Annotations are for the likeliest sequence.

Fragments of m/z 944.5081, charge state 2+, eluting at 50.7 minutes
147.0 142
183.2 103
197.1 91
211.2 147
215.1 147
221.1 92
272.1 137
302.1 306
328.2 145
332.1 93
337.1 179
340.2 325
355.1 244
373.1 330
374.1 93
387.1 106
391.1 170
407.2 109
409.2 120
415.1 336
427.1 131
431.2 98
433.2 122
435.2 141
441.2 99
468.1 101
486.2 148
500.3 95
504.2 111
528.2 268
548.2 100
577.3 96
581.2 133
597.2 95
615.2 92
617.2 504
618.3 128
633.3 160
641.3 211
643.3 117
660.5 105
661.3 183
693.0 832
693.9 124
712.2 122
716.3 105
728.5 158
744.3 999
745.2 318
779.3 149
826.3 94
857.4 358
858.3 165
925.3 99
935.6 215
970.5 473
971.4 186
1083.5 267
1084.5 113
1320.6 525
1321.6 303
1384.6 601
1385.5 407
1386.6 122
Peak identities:
y3: 435.2
y4: 548.2
y6: 744.3
y7: 857.4
y8: 970.5
y9: 1083.5
y12: 1384.6
y12²⁺: 693.0
y13²⁺: 728.5
b2: 215.1
b4: 433.2
b5: 504.2
b2-H2O: 197.1
b4-H2O: 415.1
b5-H2O or y8²⁺: 486.2
precursor-H2O²⁺: 935.6
y6 iso1: 745.2
y7 iso1: 858.3
y8 iso1: 971.4
y9 iso1: 1084.5
y12 iso1: 1385.5
Peptide call: ITMSAPGM[Oxidation]ILLPVIMER
Assignment confidence: 0.98
PTMs: oxidation on M8
Calculated monoisotopic mass: 1887.0032 Da
Backbone bonds with an ion: 9 of 16
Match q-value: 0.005
Precursor neutral mass: 1887.002 Da
Stretches of unproven order: I1-T2, M3-S4, P6-M8, P12-V13, M15-R17

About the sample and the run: The material is from Homo sapiens. Conditions of this sample: material: frozen kidney biopsy tissue; extract: IgG co-immunoprecipitation (protein G beads). The peptides result from digestion with trypsin. Measured on Orbitrap Fusion Lumos (HCD). Fragment m/z values are accurate only to about 0.5.